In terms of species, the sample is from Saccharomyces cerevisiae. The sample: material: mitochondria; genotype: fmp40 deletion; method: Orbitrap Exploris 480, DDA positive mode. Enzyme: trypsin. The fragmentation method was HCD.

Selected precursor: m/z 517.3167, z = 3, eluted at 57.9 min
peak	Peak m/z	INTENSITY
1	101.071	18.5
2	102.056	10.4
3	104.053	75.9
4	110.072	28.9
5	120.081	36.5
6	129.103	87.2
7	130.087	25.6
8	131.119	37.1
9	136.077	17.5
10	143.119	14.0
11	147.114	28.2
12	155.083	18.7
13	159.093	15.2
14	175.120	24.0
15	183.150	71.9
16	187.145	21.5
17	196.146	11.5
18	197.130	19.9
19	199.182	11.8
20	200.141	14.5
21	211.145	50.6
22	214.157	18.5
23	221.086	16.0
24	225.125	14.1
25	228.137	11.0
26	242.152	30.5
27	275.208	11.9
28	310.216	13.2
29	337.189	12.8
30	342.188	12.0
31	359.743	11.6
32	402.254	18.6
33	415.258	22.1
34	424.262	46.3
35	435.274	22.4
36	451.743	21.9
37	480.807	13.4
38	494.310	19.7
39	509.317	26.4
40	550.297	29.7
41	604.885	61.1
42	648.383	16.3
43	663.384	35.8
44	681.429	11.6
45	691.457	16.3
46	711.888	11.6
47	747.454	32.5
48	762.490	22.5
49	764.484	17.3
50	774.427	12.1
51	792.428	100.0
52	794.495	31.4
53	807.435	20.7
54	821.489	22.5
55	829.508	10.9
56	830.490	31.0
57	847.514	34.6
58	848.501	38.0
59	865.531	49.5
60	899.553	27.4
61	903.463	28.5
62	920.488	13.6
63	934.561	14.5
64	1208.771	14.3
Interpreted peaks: 147.11 -> y1, 275.21 -> y2, 691.46 -> y6, 762.49 -> y7, 899.55 -> y8, 1208.77 -> y11, 604.89 -> y11(2+), 342.19 -> b3, 129.10 -> y1-H2O, 130.09 -> y1-NH3, 310.22 -> internal PLV, 104.05 -> immonium M, 110.07 -> immonium H, 120.08 -> immonium F
Interpretation: MPLPLVHAFGVLKK
Probability: 90%
Theoretical neutral mass: 1548.9214 Da | Matched intensity: 27%
Likely interfering peptide: LQEIDLFR, 2+, precursor 517.29. Ions: 175.12 -> y1, 242.15 -> b2, 435.27 -> y3, 663.38 -> y5, 792.43 -> y6, 920.49 -> y7